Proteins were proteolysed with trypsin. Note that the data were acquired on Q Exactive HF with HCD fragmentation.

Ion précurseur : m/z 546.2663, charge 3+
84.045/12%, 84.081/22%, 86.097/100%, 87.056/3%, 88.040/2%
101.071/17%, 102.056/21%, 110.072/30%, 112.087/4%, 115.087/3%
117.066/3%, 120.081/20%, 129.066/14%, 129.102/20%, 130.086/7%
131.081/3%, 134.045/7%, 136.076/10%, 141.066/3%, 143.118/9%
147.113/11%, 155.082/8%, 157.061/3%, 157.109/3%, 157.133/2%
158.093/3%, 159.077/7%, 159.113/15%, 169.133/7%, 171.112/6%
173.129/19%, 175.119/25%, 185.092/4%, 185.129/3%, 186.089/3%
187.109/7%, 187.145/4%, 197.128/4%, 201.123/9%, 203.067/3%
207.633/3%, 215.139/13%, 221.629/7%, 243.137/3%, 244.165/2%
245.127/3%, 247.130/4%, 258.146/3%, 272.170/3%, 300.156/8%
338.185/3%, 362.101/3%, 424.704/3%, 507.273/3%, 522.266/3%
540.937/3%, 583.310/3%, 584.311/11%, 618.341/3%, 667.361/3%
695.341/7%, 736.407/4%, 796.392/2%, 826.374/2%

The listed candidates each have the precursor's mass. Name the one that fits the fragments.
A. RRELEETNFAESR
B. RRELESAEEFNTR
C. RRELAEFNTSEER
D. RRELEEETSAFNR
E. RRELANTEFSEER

Best fit: D
Matched b and y fragment ions: 3 for A, 3 for B, 3 for C, 6 for D and 3 for E.

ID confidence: confident, 99%
Ion assignments: 86.097 = immonium L/I; 175.119 = y1; 102.056 = immonium E; 120.081 = immonium F; 84.045 = immonium E-H2O; 695.341 = y6; 221.629 = b3(2+); 112.087 = immonium R-NH3; 507.273 = y4; 157.109 = b2(2+); 158.093 = y1-NH3; 522.266 = b8(2+); 87.056 = immonium N; 667.361 = b5-NH3; 796.392 = b6-NH3